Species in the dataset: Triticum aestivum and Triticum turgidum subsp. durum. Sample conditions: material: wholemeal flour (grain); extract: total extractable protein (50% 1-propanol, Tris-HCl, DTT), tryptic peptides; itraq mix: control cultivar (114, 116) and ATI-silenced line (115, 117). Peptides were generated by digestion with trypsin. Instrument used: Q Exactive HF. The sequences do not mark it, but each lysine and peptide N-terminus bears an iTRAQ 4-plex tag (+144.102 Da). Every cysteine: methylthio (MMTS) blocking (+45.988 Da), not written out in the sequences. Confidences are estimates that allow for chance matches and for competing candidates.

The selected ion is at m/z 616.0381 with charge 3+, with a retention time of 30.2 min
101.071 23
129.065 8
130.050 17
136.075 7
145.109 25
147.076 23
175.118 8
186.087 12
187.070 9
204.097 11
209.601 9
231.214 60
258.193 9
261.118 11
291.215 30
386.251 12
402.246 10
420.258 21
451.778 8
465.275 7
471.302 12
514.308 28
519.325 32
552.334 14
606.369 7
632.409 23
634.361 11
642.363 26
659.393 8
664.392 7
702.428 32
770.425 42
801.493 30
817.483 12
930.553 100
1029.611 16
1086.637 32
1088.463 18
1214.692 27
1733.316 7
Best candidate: VKEGVEVGQLVEK
Confidence: very high, 99%
PTMs: only the fixed ones | Chemical formula: C74[13C]9H144N19[15N]3O24 | Calculated mass: 1845.0937 Da | Mass error: -0.7 ppm | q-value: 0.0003 | Neutral mass: 1845.092 Da | Residues the ladder does not order: V1-G4
Marked peaks:
  930.553 b6
  519.325 y3
  702.428 b4
  1086.637 b8
  801.493 b5
  291.215 y1
  514.308 y8-18^2+
  1214.692 b9
  145.109 intact tag
  632.409 y4
  101.071 imm Q
  420.258 y2
  1029.611 b7
  817.483 y6
  186.087 int. GQ
  402.246 y2-18
  187.070 int. EG
  664.392 b10^2+